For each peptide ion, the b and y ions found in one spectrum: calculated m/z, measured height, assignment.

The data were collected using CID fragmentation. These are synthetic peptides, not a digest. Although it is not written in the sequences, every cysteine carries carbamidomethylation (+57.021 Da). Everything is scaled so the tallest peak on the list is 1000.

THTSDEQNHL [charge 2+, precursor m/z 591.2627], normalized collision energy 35
239.114 | 460 b2;
269.161 | 77 y2;
320.656 | 18 y5(2+);
340.162 | 124 b3;
421.686 | 103 y7(2+);
427.194 | 40 b4;
511.262 | 328 y4;
525.715 | 451 b9(2+);
540.739 | 179 y9(2+);
542.221 | 267 b5;
640.305 | 216 y5;
671.263 | 59 b6;
755.332 | 63 y6;
799.322 | 13 b7;
842.364 | 275 y7;
913.365 | 113 b8;
943.412 | 1000 y8;
1050.424 | 14 b9

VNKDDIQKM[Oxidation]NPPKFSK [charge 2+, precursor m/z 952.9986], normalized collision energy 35
342.214 | 21 b3;
381.213 | 102 y3;
457.241 | 154 b4;
471.256 | 5 b8(2+);
482.750 | 6 y8(2+);
509.308 | 32 y4;
546.797 | 3 y9(2+);
572.267 | 193 b5;
601.795 | 8 b10(2+);
606.361 | 140 y5;
650.322 | 27 b11(2+);
667.368 | 52 y11(2+);
685.352 | 453 b6;
698.848 | 17 b12(2+);
703.414 | 1000 y6;
724.882 | 156 y12(2+);
762.896 | 112 b13(2+);
782.395 | 185 y13(2+);
813.410 | 204 b7;
817.457 | 224 y7;
836.430 | 257 b14(2+);
846.443 | 266 y14(2+);
879.946 | 411 b15(2+);
903.464 | 188 y15(2+);
941.505 | 142 b8;
964.492 | 119 y8;
1088.541 | 53 b9;
1092.587 | 245 y9;
1202.583 | 710 b10;
1220.646 | 161 y10;
1299.636 | 87 b11;
1333.730 | 271 y11;
1396.689 | 18 b12;
1448.757 | 232 y12;
1524.784 | 112 b13;
1563.784 | 98 y13;
1671.852 | 6 b14;
1691.879 | 9 y14;
1758.884 | 1 b15;
1805.921 | 1 y15

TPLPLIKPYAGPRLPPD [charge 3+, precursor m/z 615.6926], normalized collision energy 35
199.108 | 13 b2;
231.098 | 16 y2;
299.171 | 1 y5(2+);
312.192 | 80 b3;
328.150 | 28 y3;
347.698 | 6 y6(2+);
376.208 | 3 y7(2+);
382.257 | 2 b7(2+);
409.245 | 8 b4;
411.727 | 5 y8(2+);
430.784 | 3 b8(2+);
441.234 | 8 y4;
493.259 | 4 y9(2+);
512.315 | 128 b9(2+);
522.329 | 12 b5;
541.785 | 47 y10(2+);
547.834 | 11 b10(2+);
576.345 | 18 b11(2+);
597.336 | 95 y5;
635.413 | 18 b6;
662.375 | 28 y12(2+);
694.388 | 25 y6;
702.922 | 9 b13(2+);
718.917 | 56 y13(2+);
751.410 | 35 y7;
759.464 | 61 b14(2+);
763.508 | 14 b7;
767.443 | 1000 y14(2+);
807.990 | 31 b15(2+);
822.447 | 20 y8;
823.985 | 198 y15(2+);
856.517 | 16 b16(2+);
860.560 | 1 b8;
872.511 | 16 y16(2+);
985.510 | 5 y9;
1023.624 | 2 b9;
1082.563 | 35 y10;
1094.661 | 2 b10;
1210.658 | 3 y11;
1323.742 | 1 y12

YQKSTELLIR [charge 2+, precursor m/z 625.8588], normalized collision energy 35
175.119 | 3 y1;
288.203 | 38 y2;
292.129 | 385 b2;
322.211 | 1 y5(2+);
369.177 | 2 b6(2+);
401.287 | 69 y3;
416.250 | 3 y7(2+);
420.224 | 57 b3;
480.298 | 626 y8(2+);
482.261 | 3 b8(2+);
507.256 | 92 b4;
514.371 | 143 y4;
544.327 | 60 y9(2+);
608.304 | 520 b5;
643.414 | 85 y5;
737.346 | 48 b6;
744.461 | 271 y6;
831.493 | 1000 y7;
850.430 | 23 b7;
959.588 | 818 y8;
963.515 | 30 b8;
1076.599 | 43 b9;
1087.647 | 4 y9

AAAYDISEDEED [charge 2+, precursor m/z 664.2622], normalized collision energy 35
214.119 | 25 b3;
263.087 | 45 y2;
377.182 | 93 b4;
392.130 | 19 y3;
492.209 | 161 b5;
507.157 | 403 y4;
605.293 | 1000 b6;
636.200 | 168 y5;
692.325 | 65 b7;
723.232 | 890 y6;
821.368 | 760 b8;
836.316 | 191 y7;
936.395 | 96 b9;
951.343 | 212 y8;
1065.437 | 99 b10;
1114.406 | 95 y9;
1185.443 | 2 y10;
1194.480 | 169 b11

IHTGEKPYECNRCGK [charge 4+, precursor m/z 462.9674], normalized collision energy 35
147.113 | 7 y1;
174.094 | 1 y4(3+);
176.603 | 1 b3(2+);
182.586 | 1 y3(2+);
204.134 | 9 y2;
205.113 | 35 b4(2+);
212.108 | 1 y5(3+);
251.150 | 645 b2;
255.141 | 1 b7(3+);
260.637 | 6 y4(2+);
265.451 | 2 y6(3+);
269.635 | 7 b5(2+);
308.466 | 5 y7(3+);
309.496 | 4 b8(3+);
317.658 | 11 y5(2+);
352.198 | 66 b3;
352.510 | 66 b9(3+);
362.820 | 4 y8(3+);
364.165 | 22 y3;
382.208 | 21 b7(2+);
395.171 | 15 y9(3+);
405.854 | 3 b10(3+);
409.219 | 15 b4;
437.869 | 72 y10(3+);
443.868 | 49 b11(3+);
463.740 | 1 b8(2+);
480.883 | 13 y11(3+);
495.902 | 12 b12(3+);
520.266 | 239 y4;
528.261 | 297 b9(2+);
538.262 | 141 b5;
543.726 | 349 y8(2+);
549.245 | 26 b13(3+);
579.259 | 333 y14(3+);
592.253 | 1000 y9(2+);
608.277 | 6 b10(2+);
634.309 | 11 y5;
656.300 | 87 y10(2+);
665.298 | 5 b11(2+);
666.357 | 84 b6;
720.822 | 26 y11(2+);
743.349 | 2 b12(2+);
749.332 | 57 y12(2+);
763.410 | 2 b7;
794.340 | 18 y6;
799.856 | 20 y13(2+);
823.364 | 1 b13(2+);
868.386 | 1 y14(2+);
923.382 | 10 y7;
926.473 | 1 b8;
1055.516 | 8 b9;
1086.446 | 1 y8;
1183.498 | 2 y9

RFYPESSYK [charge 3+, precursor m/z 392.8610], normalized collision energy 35
147.113 | 72 y1;
199.108 | 60 y3(2+);
234.124 | 46 b3(2+);
242.624 | 94 y4(2+);
282.650 | 335 b4(2+);
304.177 | 219 b2;
307.145 | 28 y5(2+);
310.176 | 47 y2;
347.171 | 1000 b5(2+);
355.671 | 374 y6(2+);
390.687 | 5 b6(2+);
397.208 | 23 y3;
437.203 | 70 y7(2+);
467.240 | 734 b3;
484.240 | 723 y4;
510.737 | 119 y8(2+);
515.735 | 46 b8(2+);
564.293 | 7 b4;
613.283 | 81 y5;
693.336 | 106 b5;
710.336 | 45 y6;
780.367 | 2 b6

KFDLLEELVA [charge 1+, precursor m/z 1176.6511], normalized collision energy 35
391.198 | 7 b3;
431.250 | 1 y4;
504.282 | 12 b4;
560.293 | 1 y5;
617.366 | 61 b5;
673.377 | 1 y6;
746.408 | 87 b6;
786.461 | 4 y7;
875.451 | 133 b7;
901.488 | 2 y8;
988.535 | 541 b8;
1048.556 | 1 y9;
1087.603 | 1000 b9

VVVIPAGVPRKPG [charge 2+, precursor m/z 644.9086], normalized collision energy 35
199.144 | 67 b2;
298.213 | 213 b3;
301.187 | 3 y3;
327.208 | 2 y6(2+);
355.719 | 4 y7(2+);
391.238 | 6 y8(2+);
411.297 | 68 b4;
439.764 | 300 y9(2+);
457.288 | 6 y4;
494.819 | 2 b10(2+);
496.306 | 148 y10(2+);
508.349 | 7 b5;
545.840 | 95 y11(2+);
554.341 | 128 y5;
558.866 | 8 b11(2+);
579.386 | 12 b6;
595.374 | 12 y12(2+);
607.393 | 25 b12(2+);
636.408 | 19 b7;
653.409 | 11 y6;
710.431 | 60 y7;
735.476 | 39 b8;
781.468 | 35 y8;
832.529 | 1 b9;
878.521 | 1000 y9;
988.630 | 4 b10;
991.605 | 31 y10;
1090.673 | 21 y11;
1116.725 | 17 b11;
1189.742 | 1 y12;
1213.778 | 1 b12

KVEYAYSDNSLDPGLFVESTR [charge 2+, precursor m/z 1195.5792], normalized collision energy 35
357.213 | 2 b3;
363.199 | 6 y3;
492.241 | 15 y4;
520.277 | 4 b4;
579.259 | 1 b10(2+);
591.310 | 28 y5;
591.314 | 28 b5;
617.327 | 1 y11(2+);
693.315 | 1 b12(2+);
738.378 | 51 y6;
754.377 | 28 b6;
770.352 | 1 b14(2+);
775.378 | 1 y14(2+);
841.409 | 14 b7;
851.462 | 10 y7;
900.426 | 1 y16(2+);
900.428 | 1 b16(2+);
908.484 | 12 y8;
935.945 | 1 y17(2+);
949.962 | 1 b17(2+);
956.436 | 74 b8;
1005.536 | 1000 y9;
1014.483 | 1 b18(2+);
1017.476 | 1 y18(2+);
1070.479 | 19 b9;
1081.997 | 1 y19(2+);
1108.523 | 1 b20(2+);
1120.563 | 83 y10;
1131.532 | 7 y20(2+);
1157.511 | 15 b10;
1233.647 | 23 y11;
1270.595 | 43 b11;
1320.679 | 29 y12;
1385.622 | 544 b12;
1434.722 | 76 y13;
1482.675 | 3 b13;
1539.696 | 4 b14;
1549.749 | 24 y14;
1636.781 | 64 y15;
1652.780 | 24 b15;
1799.845 | 51 y16;
1799.849 | 51 b16;
1870.882 | 16 y17;
1898.917 | 11 b17

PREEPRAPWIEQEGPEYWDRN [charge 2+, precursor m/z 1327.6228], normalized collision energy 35
383.204 | 27 b3;
404.189 | 3 y3;
512.246 | 245 b4;
590.268 | 3 y4;
647.278 | 4 y10(2+);
753.331 | 81 y5;
765.400 | 33 b6;
768.342 | 3 y12(2+);
836.437 | 26 b7;
838.413 | 2 b14(2+);
861.381 | 1 y13(2+);
882.374 | 4 y6;
909.908 | 2 y14(2+);
945.426 | 8 y15(2+);
951.461 | 49 b16(2+);
979.427 | 23 y7;
1032.992 | 8 b17(2+);
1036.448 | 246 y8;
1072.003 | 70 y17(2+);
1119.569 | 33 b9;
1165.491 | 19 y9;
1183.545 | 165 b19(2+);
1201.046 | 15 y19(2+);
1261.596 | 1000 b20(2+);
1293.549 | 133 y10;
1361.696 | 134 b11;
1422.592 | 4 y11;
1489.755 | 77 b12;
1535.676 | 2 y12;
1618.797 | 153 b13;
1675.819 | 13 b14;
1721.755 | 2 y13;
1772.871 | 3 b15;
1818.808 | 8 y14;
1889.845 | 16 y15;
1901.914 | 36 b16

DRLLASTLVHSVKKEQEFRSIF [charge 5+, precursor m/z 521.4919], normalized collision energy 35
166.086 | 73 y1;
249.655 | 58 b4(2+);
261.655 | 8 y4(2+);
272.135 | 190 b2;
328.690 | 68 b6(2+);
335.190 | 6 y5(2+);
366.202 | 10 y3;
369.549 | 10 b10(3+);
379.214 | 25 b7(2+);
385.219 | 638 b3;
398.559 | 5 b11(3+);
399.711 | 11 y6(2+);
431.582 | 12 b12(3+);
435.756 | 29 b8(2+);
437.907 | 13 y10(3+);
474.281 | 19 b13(3+);
485.290 | 71 b9(2+);
498.303 | 1000 b4;
499.940 | 299 y12(3+);
522.303 | 277 y4;
559.993 | 19 b15(3+);
569.341 | 650 b5;
592.309 | 58 y9(2+);
597.336 | 107 b11(2+);
656.356 | 298 y10(2+);
656.373 | 298 b6;
669.372 | 80 y5;
694.716 | 7 b18(3+);
705.891 | 66 y11(2+);
710.917 | 9 b13(2+);
740.411 | 39 y19(3+);
749.407 | 123 y12(2+);
757.420 | 80 b7;
775.761 | 5 b20(3+);
798.414 | 27 y6;
813.455 | 4 b21(3+);
817.936 | 93 y13(2+);
830.139 | 2 y21(3+);
839.486 | 6 b15(2+);
867.470 | 22 y14(2+);
870.504 | 8 b8;
903.515 | 2 b16(2+);
924.012 | 56 y15(2+);
926.473 | 24 y7;
969.573 | 3 b9;
974.536 | 2 y16(2+);
1041.571 | 2 b18(2+);
1055.516 | 13 y8;
1110.113 | 1 y19(2+);
1119.621 | 1 b19(2+);
1166.655 | 1 y20(2+);
1183.611 | 2 y9;
1311.706 | 1 y10;
1410.774 | 1 y11;
1420.827 | 1 b13

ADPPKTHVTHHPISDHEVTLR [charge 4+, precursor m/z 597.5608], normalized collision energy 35
175.119 | 6 y1;
187.071 | 18 b2;
195.129 | 8 y3(2+);
244.663 | 1 y4(2+);
249.798 | 1 b7(3+);
255.140 | 1 b5(2+);
284.124 | 3 b3;
288.203 | 7 y2;
290.487 | 1 y7(3+);
305.663 | 1 b6(2+);
309.184 | 3 y5(2+);
316.503 | 7 b9(3+);
357.193 | 2 y9(3+);
362.189 | 1 b10(3+);
374.193 | 3 b7(2+);
377.714 | 60 y6(2+);
381.177 | 19 b4;
389.251 | 38 y3;
389.544 | 38 y10(3+);
423.727 | 7 b8(2+);
435.227 | 56 y7(2+);
435.230 | 56 y11(3+);
440.227 | 1 b12(3+);
474.251 | 5 b9(2+);
478.743 | 24 y8(2+);
480.916 | 36 y12(3+);
488.319 | 120 y4;
506.932 | 7 b14(3+);
509.272 | 16 b5;
514.599 | 39 y13(3+);
535.285 | 19 y9(2+);
545.274 | 26 b15(3+);
583.812 | 193 y10(2+);
590.961 | 13 b16(3+);
610.320 | 1 b6;
611.310 | 26 b11(2+);
617.362 | 92 y5;
626.990 | 41 y16(3+);
633.975 | 79 b17(3+);
652.341 | 45 y11(2+);
666.998 | 24 b18(3+);
669.689 | 44 y17(3+);
700.680 | 3 b19(3+);
702.040 | 353 y18(3+);
716.378 | 14 b13(2+);
720.871 | 58 y12(2+);
734.391 | 1000 y19(3+);
738.375 | 3 b20(3+);
747.378 | 14 b7;
754.421 | 29 y6;
759.894 | 9 b14(2+);
771.395 | 63 y13(2+);
772.733 | 23 y20(3+);
817.408 | 46 b15(2+);
820.929 | 13 y14(2+);
846.447 | 7 b8;
869.448 | 7 y7;
885.937 | 9 b16(2+);
889.458 | 3 y15(2+);
939.982 | 11 y16(2+);
947.495 | 3 b9;
950.458 | 2 b17(2+);
956.480 | 21 y8;
1050.516 | 1 b19(2+);
1052.556 | 1 y18(2+);
1069.564 | 4 y9;
1084.553 | 4 b10;
1166.616 | 20 y10;
1303.675 | 1 y11